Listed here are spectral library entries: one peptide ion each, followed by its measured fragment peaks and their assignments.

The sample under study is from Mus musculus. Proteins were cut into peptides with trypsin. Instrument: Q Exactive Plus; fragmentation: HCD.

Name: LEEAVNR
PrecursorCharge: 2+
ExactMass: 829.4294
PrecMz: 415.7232
peak_mz: [70.066, 72.082, 74.061, 74.231, 84.045, 84.082, 86.097, 101.071, 102.056, 110.072, 120.081, 129.103, 130.087, 136.076, 147.113, 173.129, 175.119, 185.093, 185.165, 197.129, 201.123, 209.103, 213.160, 215.139, 243.135, 289.162, 301.188, 305.181, 366.690, 386.217, 388.233, 448.234, 459.267, 540.262, 588.311, 617.327, 631.344, 692.409, 717.355, 718.374]
intensity: [12, 26, 5, 11, 12, 15, 100, 4, 10, 19, 7, 16, 8, 17, 10, 7, 16, 3, 24, 4, 4, 5, 7, 18, 8, 4, 14, 5, 5, 4, 3, 4, 5, 6, 19, 14, 4, 4, 4, 9]
ann: [null, "imm V", null, null, "imm E-H2O", null, "imm L/I", null, "imm E", null, null, null, null, null, null, null, "y(1)", null, null, null, null, null, null, "a(2)", "b(2)", "y(2)", null, null, null, null, "y(3)", null, "y(4)", null, "y(5)", null, null, null, "y(6)", null]
ID confidence: high, 95%